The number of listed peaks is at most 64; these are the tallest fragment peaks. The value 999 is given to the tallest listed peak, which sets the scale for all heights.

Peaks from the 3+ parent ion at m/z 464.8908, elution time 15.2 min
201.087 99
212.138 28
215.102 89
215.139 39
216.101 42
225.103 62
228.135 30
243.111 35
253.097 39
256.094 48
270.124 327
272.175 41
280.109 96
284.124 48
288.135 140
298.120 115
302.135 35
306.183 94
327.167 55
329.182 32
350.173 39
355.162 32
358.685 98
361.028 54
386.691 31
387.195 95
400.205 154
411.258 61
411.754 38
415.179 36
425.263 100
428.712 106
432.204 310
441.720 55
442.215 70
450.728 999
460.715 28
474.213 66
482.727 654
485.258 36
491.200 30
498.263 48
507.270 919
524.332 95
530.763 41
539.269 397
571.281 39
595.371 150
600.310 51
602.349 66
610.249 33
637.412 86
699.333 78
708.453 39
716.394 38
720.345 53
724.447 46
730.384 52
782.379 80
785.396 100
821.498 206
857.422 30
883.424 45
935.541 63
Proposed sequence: EWITM(+15.99)QRPC(+57.02)R
Posterior probability: 0.90
Mods: oxidation on M5 and carbamidomethylation on C9 | Theoretical neutral mass: 1391.6438 Da | Error: +4.8 ppm | Intensity explained: 54% | Cleavages seen: 4 of 9 | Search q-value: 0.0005 | Measured neutral mass: 1391.651 Da
Fragment assignments: 432.204: y3, 358.685: y5²⁺, 482.727: y7²⁺, 539.269: y8²⁺, 415.179: y3-NH3, 571.281: y4-NH3, 699.333: y5-NH3, 350.173: y5-NH3²⁺, 450.728: y7-CH4SO²⁺, 474.213: y7-NH3²⁺, 507.270: y8-CH4SO²⁺, 530.763: y8-NH3²⁺, 298.120: b2-H2O, 288.135: a2

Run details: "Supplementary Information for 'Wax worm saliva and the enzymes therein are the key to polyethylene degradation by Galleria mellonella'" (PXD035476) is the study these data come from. Organism: Galleria mellonella. Digestion: trypsin. Instrument = Q Exactive HF.